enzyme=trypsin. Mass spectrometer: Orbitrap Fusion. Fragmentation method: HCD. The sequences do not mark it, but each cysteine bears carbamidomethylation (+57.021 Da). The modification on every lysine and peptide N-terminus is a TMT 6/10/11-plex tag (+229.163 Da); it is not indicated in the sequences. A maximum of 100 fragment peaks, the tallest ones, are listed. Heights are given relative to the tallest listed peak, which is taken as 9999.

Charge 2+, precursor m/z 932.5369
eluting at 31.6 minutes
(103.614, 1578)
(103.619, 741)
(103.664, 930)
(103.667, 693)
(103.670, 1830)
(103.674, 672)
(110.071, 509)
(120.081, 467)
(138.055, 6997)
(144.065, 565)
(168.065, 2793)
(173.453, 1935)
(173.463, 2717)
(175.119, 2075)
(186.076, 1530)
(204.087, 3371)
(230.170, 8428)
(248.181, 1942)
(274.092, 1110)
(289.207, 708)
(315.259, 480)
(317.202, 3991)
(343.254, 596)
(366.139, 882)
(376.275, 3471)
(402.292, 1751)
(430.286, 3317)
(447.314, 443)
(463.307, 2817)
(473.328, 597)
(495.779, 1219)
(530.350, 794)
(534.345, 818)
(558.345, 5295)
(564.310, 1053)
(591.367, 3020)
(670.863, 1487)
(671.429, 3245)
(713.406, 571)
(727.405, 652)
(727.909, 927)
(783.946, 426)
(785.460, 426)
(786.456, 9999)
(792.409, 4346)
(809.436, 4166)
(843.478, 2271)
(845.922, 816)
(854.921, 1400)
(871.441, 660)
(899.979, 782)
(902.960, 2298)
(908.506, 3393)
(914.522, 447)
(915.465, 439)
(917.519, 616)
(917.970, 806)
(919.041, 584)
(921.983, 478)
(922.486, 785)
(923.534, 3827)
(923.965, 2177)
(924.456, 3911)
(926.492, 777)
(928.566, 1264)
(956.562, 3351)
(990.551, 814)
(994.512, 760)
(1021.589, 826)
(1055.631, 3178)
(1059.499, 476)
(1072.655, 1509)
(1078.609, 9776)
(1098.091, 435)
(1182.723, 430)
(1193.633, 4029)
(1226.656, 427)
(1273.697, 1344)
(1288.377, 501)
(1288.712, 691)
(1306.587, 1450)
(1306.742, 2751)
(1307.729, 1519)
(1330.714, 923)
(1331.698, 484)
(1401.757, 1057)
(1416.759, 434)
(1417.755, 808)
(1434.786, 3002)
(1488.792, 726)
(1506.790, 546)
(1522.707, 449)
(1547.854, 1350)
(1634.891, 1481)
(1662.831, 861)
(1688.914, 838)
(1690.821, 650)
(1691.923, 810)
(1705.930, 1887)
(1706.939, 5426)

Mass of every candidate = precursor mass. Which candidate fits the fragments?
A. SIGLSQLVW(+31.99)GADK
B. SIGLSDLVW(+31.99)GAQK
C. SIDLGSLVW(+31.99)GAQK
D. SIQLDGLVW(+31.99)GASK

D, SIQLDGLVW(+31.99)GASK.

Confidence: 90%
Matched peaks: [(376.275, "y1 +K"), (463.307, "y2 +S"), (534.345, "y3 +A"), (591.367, "y4 +G"), (809.436, "y5 +W(+31.99)"), (908.506, "y6 +V"), (1021.589, "y7 +L"), (1078.609, "y8 +G"), (1193.633, "y9 +D"), (1434.786, "y11 +QL"), (1547.854, "y12 +I"), (317.202, "b1 +S"), (430.286, "b2 +I"), (558.345, "b3 +Q"), (671.429, "b4 +L"), (786.456, "b5 +D"), (843.478, "b6 +G"), (956.562, "b7 +L"), (1055.631, "b8 +V"), (1273.697, "b9 +W(+31.99)"), (1330.714, "b10 +G"), (1401.757, "b11 +A"), (1488.792, "b12 +S"), (792.409, "y5-NH3"), (1288.712, "y10-H2O"), (1416.759, "y11-H2O"), (1417.755, "y11-NH3"), (289.207, "a1"), (402.292, "a2"), (530.350, "a3"), (928.566, "a7"), (923.534, "precursor-H2O++"), (230.170, "tag ion")]